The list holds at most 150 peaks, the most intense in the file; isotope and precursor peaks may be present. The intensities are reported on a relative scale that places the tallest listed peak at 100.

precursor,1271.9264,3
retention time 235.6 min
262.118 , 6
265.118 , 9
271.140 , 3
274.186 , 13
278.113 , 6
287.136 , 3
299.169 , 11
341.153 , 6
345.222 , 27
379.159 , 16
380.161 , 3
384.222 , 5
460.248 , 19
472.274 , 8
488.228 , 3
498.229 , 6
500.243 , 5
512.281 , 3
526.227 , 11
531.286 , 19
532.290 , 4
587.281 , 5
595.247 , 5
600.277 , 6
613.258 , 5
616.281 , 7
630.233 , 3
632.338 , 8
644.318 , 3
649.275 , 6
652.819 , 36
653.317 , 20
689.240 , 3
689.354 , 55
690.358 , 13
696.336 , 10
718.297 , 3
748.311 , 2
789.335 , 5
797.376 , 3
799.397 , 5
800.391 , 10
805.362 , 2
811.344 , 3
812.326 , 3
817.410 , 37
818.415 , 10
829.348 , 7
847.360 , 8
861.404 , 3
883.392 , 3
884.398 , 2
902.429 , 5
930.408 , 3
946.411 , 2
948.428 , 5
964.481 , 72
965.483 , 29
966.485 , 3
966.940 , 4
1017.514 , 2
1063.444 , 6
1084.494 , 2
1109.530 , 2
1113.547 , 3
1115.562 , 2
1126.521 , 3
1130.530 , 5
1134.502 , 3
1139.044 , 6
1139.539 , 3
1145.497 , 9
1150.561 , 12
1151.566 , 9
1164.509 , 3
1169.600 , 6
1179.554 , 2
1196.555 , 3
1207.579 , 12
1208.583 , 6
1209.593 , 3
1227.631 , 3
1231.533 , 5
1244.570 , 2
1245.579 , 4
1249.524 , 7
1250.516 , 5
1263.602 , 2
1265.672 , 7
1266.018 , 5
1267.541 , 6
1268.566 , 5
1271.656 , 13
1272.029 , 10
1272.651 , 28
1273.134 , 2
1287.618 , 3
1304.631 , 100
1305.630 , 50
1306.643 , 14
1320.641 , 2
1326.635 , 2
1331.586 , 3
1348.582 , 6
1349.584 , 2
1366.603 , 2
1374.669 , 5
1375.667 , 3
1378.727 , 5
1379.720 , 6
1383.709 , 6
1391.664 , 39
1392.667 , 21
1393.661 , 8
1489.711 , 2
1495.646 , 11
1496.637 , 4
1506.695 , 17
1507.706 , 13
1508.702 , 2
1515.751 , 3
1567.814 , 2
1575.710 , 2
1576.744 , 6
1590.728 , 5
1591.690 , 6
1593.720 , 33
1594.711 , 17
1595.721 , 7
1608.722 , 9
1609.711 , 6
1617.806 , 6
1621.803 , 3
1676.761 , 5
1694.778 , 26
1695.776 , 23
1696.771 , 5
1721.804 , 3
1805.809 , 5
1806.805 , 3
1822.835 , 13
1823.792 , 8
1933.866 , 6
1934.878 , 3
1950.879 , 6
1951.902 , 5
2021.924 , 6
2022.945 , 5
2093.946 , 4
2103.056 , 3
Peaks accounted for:
m/z 262.118: NF internal
m/z 265.118: b2
m/z 271.140: AAQ internal
m/z 274.186: y2
m/z 278.113: YN internal
m/z 287.136: QGT internal
m/z 345.222: y3
m/z 379.159: b3
m/z 380.161: b3 M+1
m/z 384.222: LAAQ internal
m/z 460.248: y4
m/z 488.228: PGWF internal
m/z 498.229: a4
m/z 526.227: b4
m/z 531.286: y5
m/z 532.290: y5 M+1
m/z 595.247: b5-H2O
m/z 613.258: b5
m/z 616.281: PGWFQ internal
m/z 632.338: y6
m/z 644.318: y12-NH3++
m/z 652.819: y12++
m/z 653.317: y12++ M+1
m/z 689.354: y7
m/z 690.358: y7 M+1
m/z 696.336: y13++
m/z 797.376: y15++
m/z 799.397: y8-H2O
m/z 800.391: y8-NH3
m/z 817.410: y8
m/z 818.415: y8 M+1
m/z 829.348: b7-H2O
m/z 847.360: b7
m/z 930.408: b8-H2O
m/z 964.481: y9
m/z 965.483: y9 M+1
m/z 966.485: y9 M+2
m/z 966.940: y18-H2O++
m/z 1063.444: b9
m/z 1150.561: y10
m/z 1151.566: y10 M+1
m/z 1207.579: y11
m/z 1208.583: y11 M+1
m/z 1209.593: y11 M+2
m/z 1249.524: b11-H2O
m/z 1267.541: b11
m/z 1287.618: y12-NH3
m/z 1304.631: y12
m/z 1305.630: y12 M+1
m/z 1306.643: y12 M+2
m/z 1348.582: b12-H2O
m/z 1349.584: b12-H2O M+1
m/z 1366.603: b12
m/z 1391.664: y13
m/z 1392.667: y13 M+1
m/z 1393.661: y13 M+2
m/z 1495.646: b13
m/z 1496.637: b13 M+1
m/z 1506.695: y14
m/z 1507.706: y14 M+1
m/z 1508.702: y14 M+2
m/z 1575.710: y15-H2O
m/z 1590.728: b14-H2O
m/z 1591.690: b14-NH3
m/z 1593.720: y15
m/z 1594.711: y15 M+1
m/z 1595.721: y15 M+2
m/z 1608.722: b14
m/z 1676.761: y16-H2O
m/z 1694.778: y16
m/z 1695.776: y16 M+1
m/z 1696.771: y16 M+2
m/z 1721.804: b15
m/z 1805.809: y17-NH3
m/z 1806.805: y17-NH3 M+1
m/z 1822.835: y17
m/z 1933.866: y18-NH3
m/z 1934.878: y18-NH3 M+1
m/z 1950.879: y18
m/z 2021.924: y19
What it could be:
- TYNFSSFTDGFVEILAAQQTSDSPGWFQGTADAVR (firm, 99%)
Calculated mass: 3812.7594 Da
Error: -0.5 ppm
Share of listed intensity explained: 76%
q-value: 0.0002
Stretches of unproven order: T1-Y2, S6-F7, T8-D9, G10-F11, V34-R35

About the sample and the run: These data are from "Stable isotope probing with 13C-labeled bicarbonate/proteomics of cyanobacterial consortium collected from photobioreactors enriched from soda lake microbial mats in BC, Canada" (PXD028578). Sample organism: Phormidium sp. OSCR. Conditions of this sample: material: cell pellet; treatment: 13C-bicarbonate (2% 13C); setting: stirred photobioreactor, 16:8 h light:dark. Protease for the digest: trypsin. Peptides were fragmented with HCD and the spectra were recorded on Q Exactive.